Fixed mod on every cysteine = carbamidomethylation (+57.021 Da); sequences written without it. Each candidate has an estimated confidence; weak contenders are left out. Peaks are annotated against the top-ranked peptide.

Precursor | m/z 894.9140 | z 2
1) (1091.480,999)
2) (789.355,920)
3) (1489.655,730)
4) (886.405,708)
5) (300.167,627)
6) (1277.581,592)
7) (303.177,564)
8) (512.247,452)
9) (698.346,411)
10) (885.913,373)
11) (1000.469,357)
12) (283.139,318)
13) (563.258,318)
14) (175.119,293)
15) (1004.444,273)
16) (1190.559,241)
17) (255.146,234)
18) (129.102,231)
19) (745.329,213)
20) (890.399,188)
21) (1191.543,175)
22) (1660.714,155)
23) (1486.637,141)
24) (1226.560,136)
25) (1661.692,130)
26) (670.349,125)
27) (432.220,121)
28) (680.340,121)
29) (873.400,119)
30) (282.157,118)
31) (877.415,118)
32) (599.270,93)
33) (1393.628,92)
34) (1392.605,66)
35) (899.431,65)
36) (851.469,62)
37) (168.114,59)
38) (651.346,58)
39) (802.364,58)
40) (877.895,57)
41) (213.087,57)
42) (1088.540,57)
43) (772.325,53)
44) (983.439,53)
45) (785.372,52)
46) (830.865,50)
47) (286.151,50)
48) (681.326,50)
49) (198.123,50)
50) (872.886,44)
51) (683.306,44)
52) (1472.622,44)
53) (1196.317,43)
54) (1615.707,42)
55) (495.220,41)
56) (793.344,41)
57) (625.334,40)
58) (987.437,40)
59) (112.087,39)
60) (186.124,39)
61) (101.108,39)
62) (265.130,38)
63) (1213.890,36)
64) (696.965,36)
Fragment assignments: 175.119 = y1, 303.177 = y2, 432.220 = y3, 563.258 = y4, 789.355 = y6, 890.399 = y7, 1004.444 = y8, 1091.480 = y9, 1190.559 = y10, 1277.581 = y11, 1392.605 = y12, 1489.655 = y13, 745.329 = y13++, 802.364 = y14++, 1660.714 = y15, 830.865 = y15++, 186.124 = b2, 300.167 = b3, 512.247 = b5, 599.270 = b6, 698.346 = b7, 785.372 = b8, 899.431 = b9, 1000.469 = b10, 1226.560 = b12, 1486.637 = b14, 286.151 = y2-NH3, 772.325 = y6-NH3, 1472.622 = y13-NH3, 793.344 = y14-H2O++, 168.114 = b2-H2O, 282.157 = b3-H2O, 283.139 = b3-NH3, 495.220 = b5-NH3, 680.340 = b7-H2O, 681.326 = b7-NH3, 983.439 = b10-NH3, 101.108 = a1, 670.349 = a7, 885.913 = precursor-H2O++, 886.405 = precursor-NH3++, 213.087 = PD internal, 112.087 = R-NH3 immonium
Leading candidate: KGNPDSVSNTPEMEQR, 99%
Chemical formula: C71H117N23O29S
Share of listed intensity explained: 86%
Protein match: Nuclear valosin-containing protein-like (NVL, O15381)
Measured neutral mass: 1787.813 Da
Stretches of unproven order: P11-E12

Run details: The origin of the sample is Homo sapiens. Experimental condition: extract: whole proteome; method: triplex SILAC (light/medium/heavy), basic reversed-phase fractionation, Q Exactive; silac mix: light DMSO, medium lenalidomide 1 uM, heavy lenalidomide 10 uM; fraction: 06. Enzymatic digestion was performed using trypsin. The experiment used HCD for fragmentation.